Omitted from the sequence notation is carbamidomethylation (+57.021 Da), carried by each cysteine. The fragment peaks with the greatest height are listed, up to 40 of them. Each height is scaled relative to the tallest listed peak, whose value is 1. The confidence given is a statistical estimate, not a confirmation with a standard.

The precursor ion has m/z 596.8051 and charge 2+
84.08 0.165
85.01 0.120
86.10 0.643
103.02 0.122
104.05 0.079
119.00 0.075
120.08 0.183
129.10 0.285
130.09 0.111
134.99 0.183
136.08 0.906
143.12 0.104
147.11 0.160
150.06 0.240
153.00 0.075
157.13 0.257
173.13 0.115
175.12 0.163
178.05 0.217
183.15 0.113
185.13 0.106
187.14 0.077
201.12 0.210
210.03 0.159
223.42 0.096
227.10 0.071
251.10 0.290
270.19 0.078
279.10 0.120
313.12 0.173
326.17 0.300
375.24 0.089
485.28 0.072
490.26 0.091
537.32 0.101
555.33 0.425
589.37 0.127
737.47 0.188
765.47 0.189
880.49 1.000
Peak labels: 86.10 [imm L/I], 104.05 [imm M], 136.08 [imm Y], 150.06 [y(1)], 251.10 [int. DY-CO], 270.19 [b(2)], 279.10 [int. DY], 313.12 [y(2)], 326.17 [int. PID], 537.32 [b(5)-H2O], 555.33 [b(5)], 737.47 [a(7)], 765.47 [b(7)], 880.49 [b(8)]
Candidate: RIPSTPIDYM [confident]
Mods: none; Molecular formula: C53H85N13O16S; Monoisotopic mass: 1191.5958 Da; Explained intensity: 57%; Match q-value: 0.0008; From protein: Asparagine synthetase [glutamine-hydrolyzing] 1 (ASN1, P49089); Protein positions: 201-210; Organism: Saccharomyces cerevisiae; Order not shown by the fragments: R1-I2, P3-T5, P6-I7

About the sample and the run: Species listed for the study: Chlamydomonas reinhardtii and Saccharomyces cerevisiae. Sample details: material: cell lysate; medium: full medium with 2% glucose; extract: GFP-Trap co-immunoprecipitation, on-bead tryptic digest. The digesting enzyme was trypsin. Run on Q Exactive HF. Fragments with a clear isotope pattern were recalculated as singly charged ions.